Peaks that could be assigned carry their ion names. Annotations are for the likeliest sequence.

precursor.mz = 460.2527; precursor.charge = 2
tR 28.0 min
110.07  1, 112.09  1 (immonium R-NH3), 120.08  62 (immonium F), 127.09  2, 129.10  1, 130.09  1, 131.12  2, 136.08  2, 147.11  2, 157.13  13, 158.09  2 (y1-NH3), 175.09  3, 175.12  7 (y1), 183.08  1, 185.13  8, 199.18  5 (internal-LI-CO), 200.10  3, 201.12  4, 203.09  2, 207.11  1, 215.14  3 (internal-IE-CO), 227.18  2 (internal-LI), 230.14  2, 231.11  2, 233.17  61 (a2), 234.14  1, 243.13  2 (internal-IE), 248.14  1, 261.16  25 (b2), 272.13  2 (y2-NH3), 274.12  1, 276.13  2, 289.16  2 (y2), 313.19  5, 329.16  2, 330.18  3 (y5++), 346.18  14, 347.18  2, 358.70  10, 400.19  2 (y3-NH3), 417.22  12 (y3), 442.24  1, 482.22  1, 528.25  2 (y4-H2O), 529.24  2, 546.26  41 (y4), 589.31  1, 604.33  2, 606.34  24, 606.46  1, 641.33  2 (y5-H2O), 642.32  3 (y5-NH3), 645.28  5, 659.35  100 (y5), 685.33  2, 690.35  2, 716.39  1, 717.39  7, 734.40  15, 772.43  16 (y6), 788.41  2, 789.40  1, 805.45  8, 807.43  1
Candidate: FLIEQNR (firm, 99%)
Mods: none
Elemental formula: C41H66N12O12
Precursor mass error: -1.6 ppm
Cleavages seen: 6 of 6
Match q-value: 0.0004
Protein: Procollagen-lysine,2-oxoglutarate 5-dioxygenase 2 (Plod2, Q9R0B9)
Protein positions: 405-411
Organism: Mus musculus
Observed mass: 918.491 Da
Order taken from the database: none
Likely co-fragmented peptide: LAQFIGNR/2 at m/z 459.76, with b2 185.13, b3 313.19, y3 346.18, y5 606.34, y6 734.40

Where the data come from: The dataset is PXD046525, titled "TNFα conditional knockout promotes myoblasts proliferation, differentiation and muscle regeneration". In terms of species, the sample is from Mus musculus. The peptides result from digestion with trypsin. Peptides were fragmented with HCD and the spectra were recorded on Orbitrap Exploris 480.